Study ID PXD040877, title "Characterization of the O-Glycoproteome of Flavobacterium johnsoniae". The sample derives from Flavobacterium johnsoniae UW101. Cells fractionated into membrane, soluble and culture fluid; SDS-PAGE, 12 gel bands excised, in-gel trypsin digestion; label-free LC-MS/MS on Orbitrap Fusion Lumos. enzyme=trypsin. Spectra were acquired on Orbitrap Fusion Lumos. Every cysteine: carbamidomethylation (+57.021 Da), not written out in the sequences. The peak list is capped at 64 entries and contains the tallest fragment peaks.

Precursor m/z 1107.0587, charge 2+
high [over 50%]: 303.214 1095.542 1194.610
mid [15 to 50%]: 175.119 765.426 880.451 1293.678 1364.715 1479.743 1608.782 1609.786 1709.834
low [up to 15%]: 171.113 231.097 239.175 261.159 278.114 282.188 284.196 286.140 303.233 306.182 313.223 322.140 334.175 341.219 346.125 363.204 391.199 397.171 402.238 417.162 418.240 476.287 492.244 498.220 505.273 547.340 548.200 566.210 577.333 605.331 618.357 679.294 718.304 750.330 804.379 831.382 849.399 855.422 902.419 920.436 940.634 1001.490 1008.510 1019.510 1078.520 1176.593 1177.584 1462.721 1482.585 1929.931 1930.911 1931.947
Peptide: GILGYTEDAVVSQDFISDKR, firm, 99%
PTMs: none
Formula: C97H153N25O34
Calculated mass: 2212.1012 Da
Precursor error: +0.8 ppm
Backbone bonds with an ion: 18 of 19
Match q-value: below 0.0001
Protein match: Glyceraldehyde-3-phosphate dehydrogenase (Fjoh_4590, A5FB24)
Protein positions: 271-290
Neutral mass: 2212.103 Da
Order not fixed by the main ion series: G1-I2
Ion assignments: 171.11 [b2], 175.12 [y1], 231.10 [int TE], 261.16 [int FI], 284.20 [b3], 286.14 [int DAV], 303.21 [y2], 313.22 [a4], 322.14 [int GYT], 334.18 [int LGY], 341.22 [b4], 346.13 [int TED], 417.16 [int TEDA], 418.24 [y3], 505.27 [y4], 577.33 [a6], 605.33 [b6], 618.36 [y5], 765.43 [y6], 831.38 [b8-H2O], 849.40 [b8], 855.42 [y15²⁺], 880.45 [y7], 902.42 [b9-H2O], 920.44 [b9], 1001.49 [b10-H2O], 1008.51 [y8], 1019.51 [b10], 1078.52 [y9-NH3], 1095.54 [y9], 1176.59 [y10-H2O], 1177.58 [y10-NH3], 1194.61 [y10], 1293.68 [y11], 1364.72 [y12], 1462.72 [y13-NH3], 1479.74 [y13], 1608.78 [y14], 1609.79 [y14 isotope], 1709.83 [y15], 1929.93 [y17]